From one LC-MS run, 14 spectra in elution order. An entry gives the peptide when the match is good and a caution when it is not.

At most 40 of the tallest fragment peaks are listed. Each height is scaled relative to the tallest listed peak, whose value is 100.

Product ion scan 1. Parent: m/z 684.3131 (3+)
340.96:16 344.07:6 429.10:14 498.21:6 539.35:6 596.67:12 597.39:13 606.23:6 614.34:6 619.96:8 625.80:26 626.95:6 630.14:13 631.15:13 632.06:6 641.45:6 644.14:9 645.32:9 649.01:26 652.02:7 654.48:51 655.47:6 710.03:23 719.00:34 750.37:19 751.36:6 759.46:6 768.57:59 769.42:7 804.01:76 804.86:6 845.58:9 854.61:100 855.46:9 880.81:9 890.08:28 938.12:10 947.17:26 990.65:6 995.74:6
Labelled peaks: 606.23 = y6, 750.37 = y8 +GS, 596.67 = y12^2, 654.48 = y13^2 +N(deam), 719.00 = y14^2 +E, 768.57 = y15^2 +V, 804.01 = y16^2 +A, 854.61 = y17^2 +T, 890.08 = y18^2 +A, 947.17 = y19^2 +N, 990.65 = y20^2 +S, 344.07 = b4, 710.03 = y14-H2O^2, 845.58 = y17-H2O^2, 938.12 = y19-H2O^2, 498.21 = b6-H2O, 751.36 = y8+i
Best match: ASNATAVEN(deam)GKQEGSAADSDK (very likely, 95%)
Error: +4.3 ppm
Bond coverage: 11 of 20
From protein: ACT domain-containing protein ACR11 (ACR11, Q9FZ47)
Order not fixed by the main ion series: G10-E13, G14-S15, A16-K21

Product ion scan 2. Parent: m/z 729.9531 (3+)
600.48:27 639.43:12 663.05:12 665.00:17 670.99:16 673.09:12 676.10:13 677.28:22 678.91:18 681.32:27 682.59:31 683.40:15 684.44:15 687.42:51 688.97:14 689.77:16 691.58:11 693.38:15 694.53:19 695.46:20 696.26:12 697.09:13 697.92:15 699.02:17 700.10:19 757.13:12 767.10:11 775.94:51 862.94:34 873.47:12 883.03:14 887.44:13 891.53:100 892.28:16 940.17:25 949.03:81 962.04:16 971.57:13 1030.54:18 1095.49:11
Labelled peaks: 873.47 = y8, 639.43 = y12^2, 682.59 = y13^2 +S, 775.94 = y15^2 +DA, 862.94 = y16^2 +C(pam), 891.53 = y17^2 +G, 949.03 = y18^2 +D, 1030.54 = y19^2 +Y, 687.42 = y19^3
Best match: AGYDGC(pam)DASSSTENHSDGDTK (toss-up, 40%)

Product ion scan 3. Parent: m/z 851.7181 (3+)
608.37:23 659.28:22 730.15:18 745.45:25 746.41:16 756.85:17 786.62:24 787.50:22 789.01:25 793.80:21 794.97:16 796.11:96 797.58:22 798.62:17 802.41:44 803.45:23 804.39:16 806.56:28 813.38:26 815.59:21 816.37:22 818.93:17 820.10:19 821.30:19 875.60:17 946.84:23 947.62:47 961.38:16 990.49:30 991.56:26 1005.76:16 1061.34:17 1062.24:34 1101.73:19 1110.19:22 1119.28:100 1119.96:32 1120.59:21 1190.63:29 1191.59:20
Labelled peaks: 608.37 = y5, 745.45 = y6 +H, 802.41 = y7 +G, 990.49 = y9 +ST, 1190.63 = y11 +AE, 796.11 = y15^2, 1119.28 = y22^2, 659.28 = b5, 875.60 = b17^2, 1191.59 = y11+i
Best match: WKDNDGSGTPGFVAESTGHQMSSR isolated at M+2 (very likely, 85%)
Bond coverage: 8 of 23
Order not fixed by the main ion series: W1-K2, D3-D5, G6-T9, P10-V13, A14-E15, S16-T17, Q20-R24

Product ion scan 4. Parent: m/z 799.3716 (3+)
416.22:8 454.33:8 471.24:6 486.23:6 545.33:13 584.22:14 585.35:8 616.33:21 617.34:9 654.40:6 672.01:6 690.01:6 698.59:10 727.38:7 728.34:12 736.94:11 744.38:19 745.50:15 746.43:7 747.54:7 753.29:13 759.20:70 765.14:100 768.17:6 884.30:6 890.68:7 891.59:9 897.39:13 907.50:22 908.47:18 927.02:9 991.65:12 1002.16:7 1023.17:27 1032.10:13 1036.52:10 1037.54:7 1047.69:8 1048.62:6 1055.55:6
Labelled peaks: 416.22 = y3 +LQR, 545.33 = y4 +E, 616.33 = y5 +A, 744.38 = y6 +Q, 907.50 = y7 +Y, 1036.52 = y8 +E, 471.24 = b4, 584.22 = b5 +L, 728.34 = b7 +GS, 1047.69 = b19^2, 727.38 = y6-NH3, 617.34 = y5+i, 1037.54 = y8+i
Best match: RDQALGSC(cam)SAND(me)AEYQAELQR (toss-up, 55%); RDQALGSC(cam)SANDAE(me)YQAELQR (long shot, 15%)

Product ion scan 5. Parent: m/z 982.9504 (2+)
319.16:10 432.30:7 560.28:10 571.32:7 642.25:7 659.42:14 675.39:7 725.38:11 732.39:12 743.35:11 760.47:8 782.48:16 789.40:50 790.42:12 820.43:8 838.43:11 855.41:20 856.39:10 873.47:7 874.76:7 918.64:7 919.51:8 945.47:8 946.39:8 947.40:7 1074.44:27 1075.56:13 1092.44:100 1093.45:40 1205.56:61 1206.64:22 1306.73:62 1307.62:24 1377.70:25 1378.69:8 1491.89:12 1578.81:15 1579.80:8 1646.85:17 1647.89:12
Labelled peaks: 319.16 = y3 +GDK, 432.30 = y4 +I, 675.39 = y6 +DQ, 732.39 = y7 +G, 789.40 = y8 +G, 1092.44 = y10 +E(me)C(cam), 1205.56 = y11 +L, 1306.73 = y12 +T, 1377.70 = y13 +A, 1491.89 = y14 +N, 1578.81 = y15 +S, 659.42 = b7, 760.47 = b8 +T, 873.47 = b9 +L, 1646.85 = b16, 1074.44 = y10-H2O, 571.32 = b6-NH3, 642.25 = b7-NH3, 743.35 = b8-NH3, 855.41 = b9-H2O, 560.28 = y5 or a6, 790.42 = y8+i, 856.39 = b9-H2O+i, 1075.56 = y10-H2O+i, 1093.45 = y10+i, 1206.64 = y11+i, 1307.62 = y12+i, 1378.69 = y13+i, 1579.80 = y15+i, 1647.89 = b16+i
Best match: SGIESNATLE(me)C(cam)GGDQIGDK (very likely, 90%)
Error: +3.5 ppm
Bond coverage: 11 of 18
Order not fixed by the main ion series: S1-E4, E10-C11, D14-Q15, G17-K19

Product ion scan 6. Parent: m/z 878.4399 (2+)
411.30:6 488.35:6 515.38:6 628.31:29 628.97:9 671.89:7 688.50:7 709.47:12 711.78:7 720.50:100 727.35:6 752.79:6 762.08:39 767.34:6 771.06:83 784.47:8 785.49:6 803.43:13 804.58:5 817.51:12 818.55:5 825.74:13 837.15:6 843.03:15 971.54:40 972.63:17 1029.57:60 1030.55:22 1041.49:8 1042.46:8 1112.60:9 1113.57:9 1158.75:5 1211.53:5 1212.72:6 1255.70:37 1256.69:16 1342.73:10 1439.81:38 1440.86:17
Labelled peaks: 488.35 = y4, 688.50 = y6 +TV, 817.51 = y7 +E, 1029.57 = y9 +PN(deam), 515.38 = y9^2, 1158.75 = y10 +E, 1255.70 = y11 +P, 628.31 = y11^2, 1342.73 = y12 +S, 671.89 = y12^2, 1439.81 = y13 +P, 720.50 = y13^2, 771.06 = y14^2 +T, 727.35 = b7, 762.08 = y14-H2O^2, 709.47 = b7-H2O, 818.55 = y7+i, 1030.55 = y9+i, 1256.69 = y11+i, 1440.86 = y13+i
Best match: SQTPSPEPN(deam)ETVLVEK (very likely, 95%)
Error: +4.5 ppm
Bond coverage: 9 of 15
Order not fixed by the main ion series: S1-Q2, P8-N9, T11-V12, L13-K16

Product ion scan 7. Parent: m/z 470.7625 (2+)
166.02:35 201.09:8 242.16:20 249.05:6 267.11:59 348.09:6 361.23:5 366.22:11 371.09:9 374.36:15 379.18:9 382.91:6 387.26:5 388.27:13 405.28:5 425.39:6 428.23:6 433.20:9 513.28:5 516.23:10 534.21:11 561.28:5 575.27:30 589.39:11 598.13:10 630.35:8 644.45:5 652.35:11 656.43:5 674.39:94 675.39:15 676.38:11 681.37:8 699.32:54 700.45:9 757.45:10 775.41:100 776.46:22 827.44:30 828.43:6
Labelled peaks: 166.02 = y1 +F, 267.11 = y2 +T, 366.22 = y3 +V, 513.28 = y4 +F, 699.32 = y6 +EG, 827.44 = y7 +K, 242.16 = b2 +IK, 371.09 = b3 +E, 428.23 = b4 +G, 575.27 = b5 +F, 674.39 = b6 +V, 775.41 = b7 +T, 388.27 = b7^2, 249.05 = y2-H2O, 348.09 = y3-H2O, 681.37 = y6-H2O, 405.28 = y7-H2O^2, 656.43 = b6-H2O, 757.45 = b7-H2O, 675.39 = b6+i, 700.45 = y6+i, 776.46 = b7+i, 828.43 = y7+i
Best match: IKEGFVTF (near certain, 99%)
Error: +4.1 ppm
Bond coverage: 7 of 7
Termini: one end was not made by the enzyme
Order not fixed by the main ion series: none

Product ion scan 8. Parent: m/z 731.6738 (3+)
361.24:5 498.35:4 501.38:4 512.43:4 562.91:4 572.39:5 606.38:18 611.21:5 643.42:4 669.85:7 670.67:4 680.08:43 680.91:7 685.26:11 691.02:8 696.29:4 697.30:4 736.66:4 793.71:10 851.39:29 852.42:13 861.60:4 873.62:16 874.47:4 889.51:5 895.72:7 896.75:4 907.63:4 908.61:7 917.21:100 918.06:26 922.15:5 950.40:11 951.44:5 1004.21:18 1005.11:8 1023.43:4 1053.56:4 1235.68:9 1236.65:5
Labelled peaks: 501.38 = y5, 572.39 = y6 +A, 643.42 = y7 +A, 895.72 = y9 +DH, 1023.43 = y10 +Q, 512.43 = y10^2, 562.91 = y11^2 +T, 606.38 = y12^2 +S, 680.08 = y13^2 +F, 736.66 = y14^2 +I, 793.71 = y15^2 +N, 917.21 = y17^2 +SC(cam), 1004.21 = y18^2 +C(pam), 361.24 = b2 +WC(pam), 873.62 = y16^2 or b15-H2O^2, 896.75 = y9+i
Best match: WC(pam)SC(cam)NIFSTQDHAAAAIAR (very likely, 90%)
Error: +4.8 ppm
Bond coverage: 12 of 18
Order not fixed by the main ion series: S3-C4, D11-H12, A15-R19

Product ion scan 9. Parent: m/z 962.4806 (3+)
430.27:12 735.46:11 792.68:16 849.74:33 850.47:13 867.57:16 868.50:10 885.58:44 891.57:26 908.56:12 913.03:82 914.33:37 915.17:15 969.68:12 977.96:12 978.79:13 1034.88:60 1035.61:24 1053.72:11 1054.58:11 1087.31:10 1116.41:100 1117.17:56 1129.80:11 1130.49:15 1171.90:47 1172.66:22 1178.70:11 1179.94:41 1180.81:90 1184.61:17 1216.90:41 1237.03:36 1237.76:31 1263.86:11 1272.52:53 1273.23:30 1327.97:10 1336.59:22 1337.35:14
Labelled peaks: 430.27 = y4, 792.68 = y14^2, 849.74 = y15^2 +N, 914.33 = y16^2 +E, 977.96 = y17^2 +Q, 1034.88 = y18^2 +I, 1116.41 = y19^2 +Y, 1179.94 = y20^2 +Q, 1237.03 = y21^2 +L, 1272.52 = y22^2 +A, 1336.59 = y23^2 +Q, 969.68 = y9 or y17-NH3^2
Best match: TLQALQYIQENPDE(me)VC(cam)PAGWKPGEK (toss-up, 45%); TLQALQYIQENPD(me)EVC(cam)PAGWKPGEK (long shot, 25%); TLQALQYIQE(me)NPDEVC(cam)PAGWKPGEK (long shot, 5%)

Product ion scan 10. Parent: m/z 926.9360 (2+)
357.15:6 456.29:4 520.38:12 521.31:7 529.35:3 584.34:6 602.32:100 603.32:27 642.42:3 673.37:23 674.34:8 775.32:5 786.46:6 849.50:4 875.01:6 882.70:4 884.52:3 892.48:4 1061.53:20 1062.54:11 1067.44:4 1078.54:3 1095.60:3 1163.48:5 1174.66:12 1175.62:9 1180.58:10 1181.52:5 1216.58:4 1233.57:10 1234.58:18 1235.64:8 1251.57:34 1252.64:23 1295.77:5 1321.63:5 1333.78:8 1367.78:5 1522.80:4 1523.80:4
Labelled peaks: 602.32 = y6, 673.37 = y7 +A, 786.46 = y8 +L, 1061.53 = y10 +C(cam)D, 1174.66 = y11 +L, 1321.63 = y12 +F, 1522.80 = y14 +SN, 1067.44 = b9, 1180.58 = b10 +L, 1251.57 = b11 +A, 584.34 = y6-H2O, 884.52 = y9-NH3, 775.32 = b7-NH3, 1163.48 = b10-NH3, 1233.57 = b11-H2O, 1234.58 = b11-NH3, 603.32 = y6+i, 674.34 = y7+i, 1062.54 = y10+i, 1175.62 = y11+i, 1181.52 = b10+i, 1235.64 = b11-NH3+i, 1252.64 = b11+i, 1523.80 = y14+i
Best match: GVC(pam)SNFLC(cam)DLAPGSDVK (toss-up, 40%)

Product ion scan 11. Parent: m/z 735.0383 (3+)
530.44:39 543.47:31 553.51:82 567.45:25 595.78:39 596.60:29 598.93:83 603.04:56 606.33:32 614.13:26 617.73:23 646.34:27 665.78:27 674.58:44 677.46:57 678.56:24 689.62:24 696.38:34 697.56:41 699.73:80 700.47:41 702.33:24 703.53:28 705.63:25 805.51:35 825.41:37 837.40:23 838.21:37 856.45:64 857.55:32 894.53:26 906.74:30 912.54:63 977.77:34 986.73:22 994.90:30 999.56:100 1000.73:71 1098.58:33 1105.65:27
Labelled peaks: 567.45 = y5, 696.38 = y6 +E, 825.41 = y7 +E, 912.54 = y8 +S, 999.56 = y9 +S, 1098.58 = y10 +V, 614.13 = y11^2 +Q, 702.33 = y20^3, 906.74 = b9, 977.77 = b10 +A, 1105.65 = b11 +Q, 553.51 = b11^2, 603.04 = b12^2 +V, 646.34 = b13^2 +S, 894.53 = y8-H2O
Best match: VDAHLSGLLAQVSSEEDFTGK (near certain, 99%)
Error: +5.7 ppm
Bond coverage: 9 of 20
Order not fixed by the main ion series: D2-L9, D17-K21

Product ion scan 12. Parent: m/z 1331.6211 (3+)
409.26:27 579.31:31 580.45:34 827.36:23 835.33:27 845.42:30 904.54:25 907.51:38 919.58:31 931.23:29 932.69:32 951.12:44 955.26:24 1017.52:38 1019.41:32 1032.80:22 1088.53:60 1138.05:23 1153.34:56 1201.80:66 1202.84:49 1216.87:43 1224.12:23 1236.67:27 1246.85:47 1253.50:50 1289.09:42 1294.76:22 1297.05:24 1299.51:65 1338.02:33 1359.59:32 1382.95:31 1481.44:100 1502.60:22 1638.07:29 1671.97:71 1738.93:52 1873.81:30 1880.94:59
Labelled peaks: 409.26 = y3 +AYR, 1738.93 = y14, 1153.34 = y18^2, 1299.51 = y21^2 +SFG, 1017.52 = b9, 1481.44 = b13
Best match: DRTGMLPFVFDDSFGFEQYVDYALDVPM(ox)YFAYR isolated at M+2 (long shot, 35%)

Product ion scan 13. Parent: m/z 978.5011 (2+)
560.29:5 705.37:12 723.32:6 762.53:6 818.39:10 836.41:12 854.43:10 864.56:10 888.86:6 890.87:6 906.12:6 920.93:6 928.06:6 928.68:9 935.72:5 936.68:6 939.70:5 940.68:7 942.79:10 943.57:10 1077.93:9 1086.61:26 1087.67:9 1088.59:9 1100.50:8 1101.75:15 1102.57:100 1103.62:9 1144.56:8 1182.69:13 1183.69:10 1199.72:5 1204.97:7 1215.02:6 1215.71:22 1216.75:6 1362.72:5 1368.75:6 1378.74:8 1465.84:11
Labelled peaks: 1102.57 = y10, 1215.71 = y11 +L, 1378.74 = y12 +Y, 1465.84 = y13 +S, 854.43 = b7, 560.29 = b5-H2O, 723.32 = b6-H2O, 836.41 = b7-H2O, 1103.62 = y10+i, 1216.75 = y11+i
Best match: FETLSYLPDLTDSE(me)LAK (long shot, 20%); FETLSYLPDLTD(me)SELAK (long shot, 15%)

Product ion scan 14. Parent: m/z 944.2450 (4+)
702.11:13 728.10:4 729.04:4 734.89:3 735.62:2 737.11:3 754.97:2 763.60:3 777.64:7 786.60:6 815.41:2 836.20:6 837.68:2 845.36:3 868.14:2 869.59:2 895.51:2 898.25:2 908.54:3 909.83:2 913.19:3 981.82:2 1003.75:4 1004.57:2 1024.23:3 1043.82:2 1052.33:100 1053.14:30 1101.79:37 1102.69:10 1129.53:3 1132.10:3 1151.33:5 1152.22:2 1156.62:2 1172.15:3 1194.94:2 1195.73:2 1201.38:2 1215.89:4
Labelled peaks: 1003.75 = y16^2, 1052.33 = y17^2 +P, 702.11 = y17^3, 1101.79 = y18^2 +V, 1151.33 = y19^2 +V, 1156.62 = b10
Best match: LFEEALKDPLN(deam)DSVVPDGYQEYLRPVLQQQLR (long shot, 35%); LFEEALKDPLNDSVVPDGYQ(deam)EYLRPVLQQQLR (long shot, 10%); LFEEALKDPLNDSVVPDGYQEYLRPVLQQQ(deam)LR (long shot, 10%); LFEEALKDPLNDSVVPDGYQEYLRPVLQQ(deam)QLR (long shot, 10%)

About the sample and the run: The sample comes from Arabidopsis thaliana. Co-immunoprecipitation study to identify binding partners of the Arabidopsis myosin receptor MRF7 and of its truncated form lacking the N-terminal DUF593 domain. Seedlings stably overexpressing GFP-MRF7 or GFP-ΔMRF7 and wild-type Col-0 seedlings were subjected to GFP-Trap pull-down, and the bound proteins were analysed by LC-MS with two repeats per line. Conditions of this sample: strain: Col-0; material: whole seedlings; genotype: overexpression of GFP-ΔMRF7 (lacking DUF593); treatment: GFP-Trap pull-down; time: 2 weeks; medium: half-strength MS agar; extract: GFP-Trap co-immunoprecipitate, in-gel trypsin digest. Protein cleavage by trypsin. The fragmentation method was CID, and the measurements were made on LTQ Orbitrap Velos. Expect fragment mass errors of up to 0.5 m/z.